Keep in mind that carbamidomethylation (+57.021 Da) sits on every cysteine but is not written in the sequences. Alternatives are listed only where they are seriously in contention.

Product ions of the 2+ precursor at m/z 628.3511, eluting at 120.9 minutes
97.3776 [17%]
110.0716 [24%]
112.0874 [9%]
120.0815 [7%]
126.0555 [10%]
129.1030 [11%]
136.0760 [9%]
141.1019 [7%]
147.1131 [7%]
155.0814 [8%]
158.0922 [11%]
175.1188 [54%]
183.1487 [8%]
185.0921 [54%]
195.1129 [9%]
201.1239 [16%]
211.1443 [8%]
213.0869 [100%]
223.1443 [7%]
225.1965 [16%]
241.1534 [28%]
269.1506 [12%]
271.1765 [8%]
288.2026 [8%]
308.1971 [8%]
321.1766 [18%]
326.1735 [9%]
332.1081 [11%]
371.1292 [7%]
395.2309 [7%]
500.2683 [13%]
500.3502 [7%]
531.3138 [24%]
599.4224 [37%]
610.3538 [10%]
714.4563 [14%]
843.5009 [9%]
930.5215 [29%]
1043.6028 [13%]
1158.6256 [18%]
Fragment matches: y1 at 175.12, y2 at 288.20, y4 at 500.35, y5 at 599.42, y6 at 714.46, y7 at 843.50, y8 at 930.52, y9 at 1043.60, y10 at 1158.63, b2 at 213.09, b3 at 326.17, y1-NH3 at 158.09, y2-NH3 at 271.18, a2 at 185.09, internal LS at 201.12, internal SED at 332.11, immonium R-NH3 at 112.09
Proposed peptide: PDLSEDVVLIR
Confidence in the match: 0.99
PTMs: none; Formula: C55H94N14O19; Calculated monoisotopic mass: 1254.6820 Da; Precursor error: +4.5 ppm; Explained intensity: 59%; Backbone bonds with an ion: 9 of 10; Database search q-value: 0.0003; Protein: AAA+ ATPase domain-containing protein (CHLRE_14g627576v5, A0A2K3CYE9); Position in protein: 1705-1715; Neutral mass: 1254.688 Da; Peptide ends: one end was not made by the enzyme

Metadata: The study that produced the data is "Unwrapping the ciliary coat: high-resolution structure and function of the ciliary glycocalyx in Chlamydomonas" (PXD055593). Biological source: Chlamydomonas reinhardtii. Conditions of this sample: strain: M32; genotype: wild type; material: isolated cilia. The digestion used trypsin. MS2 spectra: HCD, acquired on Q Exactive HF.